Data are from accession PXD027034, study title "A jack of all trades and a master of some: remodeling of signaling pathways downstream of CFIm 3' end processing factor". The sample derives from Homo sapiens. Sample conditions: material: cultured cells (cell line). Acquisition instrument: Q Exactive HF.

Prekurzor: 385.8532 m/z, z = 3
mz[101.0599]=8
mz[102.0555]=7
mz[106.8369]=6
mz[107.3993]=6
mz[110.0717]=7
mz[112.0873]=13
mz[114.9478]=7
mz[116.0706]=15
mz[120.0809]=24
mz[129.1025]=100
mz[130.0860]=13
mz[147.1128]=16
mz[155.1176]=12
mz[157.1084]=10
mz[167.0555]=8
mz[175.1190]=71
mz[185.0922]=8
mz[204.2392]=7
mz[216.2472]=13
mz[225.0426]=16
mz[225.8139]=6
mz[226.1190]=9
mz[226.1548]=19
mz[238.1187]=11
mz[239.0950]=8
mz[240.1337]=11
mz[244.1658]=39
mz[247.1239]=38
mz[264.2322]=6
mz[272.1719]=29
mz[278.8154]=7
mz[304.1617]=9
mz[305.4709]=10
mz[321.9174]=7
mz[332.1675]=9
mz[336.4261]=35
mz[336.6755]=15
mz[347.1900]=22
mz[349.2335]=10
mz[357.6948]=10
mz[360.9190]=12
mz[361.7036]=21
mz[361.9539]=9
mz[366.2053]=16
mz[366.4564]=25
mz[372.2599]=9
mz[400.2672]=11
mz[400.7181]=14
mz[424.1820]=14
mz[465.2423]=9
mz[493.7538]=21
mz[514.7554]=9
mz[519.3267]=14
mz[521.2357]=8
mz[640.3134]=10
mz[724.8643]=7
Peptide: not identified
Precursor neutral mass: 1154.538 Da